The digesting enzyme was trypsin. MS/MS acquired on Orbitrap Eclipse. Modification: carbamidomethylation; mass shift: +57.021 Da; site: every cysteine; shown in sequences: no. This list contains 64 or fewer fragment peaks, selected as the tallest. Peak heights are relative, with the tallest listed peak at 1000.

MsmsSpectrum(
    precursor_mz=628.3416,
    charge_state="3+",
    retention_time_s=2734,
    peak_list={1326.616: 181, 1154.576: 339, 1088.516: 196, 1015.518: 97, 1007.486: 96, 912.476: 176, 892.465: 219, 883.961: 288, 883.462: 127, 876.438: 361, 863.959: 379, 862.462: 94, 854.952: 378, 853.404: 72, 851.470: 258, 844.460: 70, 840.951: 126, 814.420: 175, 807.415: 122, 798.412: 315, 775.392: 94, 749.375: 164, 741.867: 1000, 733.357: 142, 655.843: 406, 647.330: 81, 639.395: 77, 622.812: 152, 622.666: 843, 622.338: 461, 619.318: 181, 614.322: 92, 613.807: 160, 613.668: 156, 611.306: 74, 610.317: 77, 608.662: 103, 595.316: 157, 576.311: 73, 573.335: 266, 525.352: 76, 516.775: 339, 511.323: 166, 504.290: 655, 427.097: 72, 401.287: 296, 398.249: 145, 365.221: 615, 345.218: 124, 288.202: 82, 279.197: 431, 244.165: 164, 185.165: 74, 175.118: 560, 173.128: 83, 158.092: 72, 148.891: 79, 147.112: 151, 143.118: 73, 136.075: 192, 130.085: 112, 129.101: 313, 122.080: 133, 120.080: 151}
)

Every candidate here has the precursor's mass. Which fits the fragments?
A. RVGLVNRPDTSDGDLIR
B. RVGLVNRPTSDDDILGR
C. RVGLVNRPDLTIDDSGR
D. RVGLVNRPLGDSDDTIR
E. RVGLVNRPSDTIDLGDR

A, RVGLVNRPDTSDGDLIR. The number of matched b and y ions is 18 for A, 12 for B, 11 for C, 11 for D and 9 for E.

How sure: very strong
Assignments: 120.080 = b2-NH3++; 158.092 = y1-NH3+; 175.118 = y1+; 288.202 = y2+; 398.249 = b7++; 401.287 = y3+; 504.290 = b9++; 525.352 = b5+; 573.335 = y5+; 613.807 = y11-H2O++; 622.338 = p-H2O+++; 622.666 = p-NH3+++; 622.812 = y11++; 639.395 = b6+; 647.330 = b12-NH3++; 655.843 = b12++; 733.357 = b14-NH3++; 741.867 = b14++; 775.392 = y7+; 798.412 = b15++; 814.420 = y15++; 854.952 = b16++; 863.959 = y16++; 876.438 = y8+; 1088.516 = y10+